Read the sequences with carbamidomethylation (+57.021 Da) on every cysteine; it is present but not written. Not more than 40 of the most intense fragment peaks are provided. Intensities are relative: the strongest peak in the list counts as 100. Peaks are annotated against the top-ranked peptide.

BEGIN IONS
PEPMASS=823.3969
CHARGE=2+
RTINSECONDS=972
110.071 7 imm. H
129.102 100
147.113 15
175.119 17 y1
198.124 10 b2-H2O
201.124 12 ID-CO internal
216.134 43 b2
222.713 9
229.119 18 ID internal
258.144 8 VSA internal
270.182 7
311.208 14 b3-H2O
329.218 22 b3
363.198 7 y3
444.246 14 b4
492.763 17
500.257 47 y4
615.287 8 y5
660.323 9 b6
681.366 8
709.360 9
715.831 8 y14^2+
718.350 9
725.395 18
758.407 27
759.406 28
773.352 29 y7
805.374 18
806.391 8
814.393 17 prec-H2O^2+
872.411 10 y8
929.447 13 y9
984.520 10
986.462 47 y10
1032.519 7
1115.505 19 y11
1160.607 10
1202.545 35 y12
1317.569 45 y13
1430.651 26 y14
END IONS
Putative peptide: SKIDSEGGVSAN[+0.9840]HTSR
Certainty: 0.99
Modified residues: deamidation on N12
Precursor error: +5.4 ppm
Bond coverage: 12 of 15
Precursor neutral mass: 1644.779 Da
Order taken from the database: S1-K2, S10-A11, T14-S15

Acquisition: The sample comes from Homo sapiens. Recorded for this sample: material: liver tissue; method: LC-MS/MS, Q Exactive HF. Which fragmentation method? HCD.